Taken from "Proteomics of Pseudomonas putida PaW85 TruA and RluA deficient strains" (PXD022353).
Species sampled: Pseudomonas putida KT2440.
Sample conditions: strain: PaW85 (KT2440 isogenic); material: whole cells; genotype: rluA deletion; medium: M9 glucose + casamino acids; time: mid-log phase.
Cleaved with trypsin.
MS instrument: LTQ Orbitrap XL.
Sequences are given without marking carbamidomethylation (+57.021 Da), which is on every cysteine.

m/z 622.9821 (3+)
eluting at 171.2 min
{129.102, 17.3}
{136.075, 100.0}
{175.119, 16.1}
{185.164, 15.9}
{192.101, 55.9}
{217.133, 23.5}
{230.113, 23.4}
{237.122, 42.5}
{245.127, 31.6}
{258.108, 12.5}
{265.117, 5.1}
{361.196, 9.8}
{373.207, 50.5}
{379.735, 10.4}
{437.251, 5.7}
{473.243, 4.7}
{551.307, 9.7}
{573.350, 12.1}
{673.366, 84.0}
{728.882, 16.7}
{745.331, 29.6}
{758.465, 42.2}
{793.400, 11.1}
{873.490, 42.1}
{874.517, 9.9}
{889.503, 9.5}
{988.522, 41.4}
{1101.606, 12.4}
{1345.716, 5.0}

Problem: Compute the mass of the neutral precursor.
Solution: Neutral mass: 1865.924 Da; formula: (m/z − 1.00728) × 3.

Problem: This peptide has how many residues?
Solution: 15 amino acid residues.

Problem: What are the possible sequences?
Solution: YTQEPFLDDGKLVWR
Conf.: 99%
Not ruled out: none

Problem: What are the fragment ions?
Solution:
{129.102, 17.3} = unassigned
{136.075, 100.0} = imm. Y
{175.119, 16.1} = y1
{185.164, 15.9} = unassigned
{192.101, 55.9} = unassigned
{217.133, 23.5} = int. PF-28
{230.113, 23.4} = int. TQ
{237.122, 42.5} = a2
{245.127, 31.6} = int. PF
{258.108, 12.5} = int. QE
{265.117, 5.1} = b2
{361.196, 9.8} = y2
{373.207, 50.5} = unassigned
{379.735, 10.4} = y6^2
{437.251, 5.7} = y7^2
{473.243, 4.7} = unassigned
{551.307, 9.7} = y9^2
{573.350, 12.1} = y4
{673.366, 84.0} = y11^2
{728.882, 16.7} = y12-18^2
{745.331, 29.6} = unassigned
{758.465, 42.2} = y6
{793.400, 11.1} = y13-17^2
{873.490, 42.1} = y7
{874.517, 9.9} = unassigned
{889.503, 9.5} = unassigned
{988.522, 41.4} = y8
{1101.606, 12.4} = y9
{1345.716, 5.0} = y11

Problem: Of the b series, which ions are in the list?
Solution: b2.